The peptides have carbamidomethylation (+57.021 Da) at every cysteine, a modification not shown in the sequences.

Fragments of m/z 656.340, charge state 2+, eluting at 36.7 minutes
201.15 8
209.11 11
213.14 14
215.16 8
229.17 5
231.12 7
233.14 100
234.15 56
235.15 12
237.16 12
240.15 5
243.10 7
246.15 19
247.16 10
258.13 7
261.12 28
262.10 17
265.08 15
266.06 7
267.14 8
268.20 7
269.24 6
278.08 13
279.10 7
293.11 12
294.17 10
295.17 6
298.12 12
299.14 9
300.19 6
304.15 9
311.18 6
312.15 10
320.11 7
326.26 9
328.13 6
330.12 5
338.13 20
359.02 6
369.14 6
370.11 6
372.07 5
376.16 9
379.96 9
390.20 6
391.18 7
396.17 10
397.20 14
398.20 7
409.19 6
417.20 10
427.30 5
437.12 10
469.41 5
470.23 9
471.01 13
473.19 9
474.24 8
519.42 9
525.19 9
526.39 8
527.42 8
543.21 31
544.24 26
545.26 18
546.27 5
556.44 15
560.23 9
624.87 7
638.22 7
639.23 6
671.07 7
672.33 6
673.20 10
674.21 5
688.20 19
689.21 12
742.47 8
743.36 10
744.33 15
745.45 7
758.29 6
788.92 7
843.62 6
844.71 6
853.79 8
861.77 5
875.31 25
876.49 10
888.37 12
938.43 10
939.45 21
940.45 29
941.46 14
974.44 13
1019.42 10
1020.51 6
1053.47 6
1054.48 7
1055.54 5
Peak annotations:
304.15 → y2 +ER
417.20 → y3 +L
744.33 → y6 +LVD
875.31 → y7 +M
974.44 → y8 +V
556.44 → y9++ +H
201.15 → b2 +AE
338.13 → b3 +H
437.12 → b4 +V
320.11 → b3-H2O
409.19 → a4
745.45 → y6 isotope
876.49 → y7 isotope
Candidates, best first:
* AEHVMLVDLER, 90%
Mods: none | Calculated mass: 1310.6653 Da | Share of listed intensity explained: 14% | Protein match: Aminodeoxychorismate synthase component 1 (pabB, P28820) | Protein's organism: Bacillus subtilis | Observed mass: 1310.665 Da | Order not fixed by the main ion series: A1-E2, L6-D8, E10-R11

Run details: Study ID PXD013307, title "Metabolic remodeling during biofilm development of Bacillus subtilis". This sample is of Bacillus subtilis subsp. subtilis NCIB 3610 = ATCC 6051 = DSM 10 origin. Recorded for this sample: strain: NCIB 3610; material: pellicle biofilm cells; time: 28 h. Proteolysis was carried out with trypsin. Fragmentation: HCD. Fragment m/z values are accurate only to about 0.5.